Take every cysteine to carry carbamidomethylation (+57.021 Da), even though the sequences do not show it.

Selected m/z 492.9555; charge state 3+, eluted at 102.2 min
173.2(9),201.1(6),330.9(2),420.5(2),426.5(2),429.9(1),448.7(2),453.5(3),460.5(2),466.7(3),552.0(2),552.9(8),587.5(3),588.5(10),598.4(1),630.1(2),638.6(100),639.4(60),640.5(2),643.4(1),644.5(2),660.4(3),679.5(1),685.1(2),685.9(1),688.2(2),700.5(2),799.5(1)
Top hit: TVTAMDVVYALK[Label:2H(4)]R[Label:13C(6)] (99%)
Mods: a SILAC label on K12 and a heavy SILAC label on R13
Monoisotopic mass: 1475.8415 Da
Intensity explained: 59%
Backbone bonds with an ion: 4 of 12
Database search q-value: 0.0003
Protein: Histone H4 (H4C1, P62805)
Location: 81-93
Protein's organism: Homo sapiens
Observed mass: 1475.845 Da
Marked peaks: {"y11^2": 638.6, "y10^2": 588.5, "a2": 173.2, "y9^2": 552.9, "b2": 201.1, "y5": 660.4, "y11-H2O^2": 630.1}

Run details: Sample organism: Homo sapiens. Conditions of this sample: strain: RPE-1; material: cell lysate; extract: GFP nanotrap immunoprecipitation; silac channels: GFP (light), GFP-SNX3 (medium), GFP-SNX12 (heavy). Digestion protease: trypsin. The peptide ions were fragmented by CID; the mass spectrometer was LTQ Orbitrap Velos. Fragment masses are of low resolution, good to about 0.5 m/z.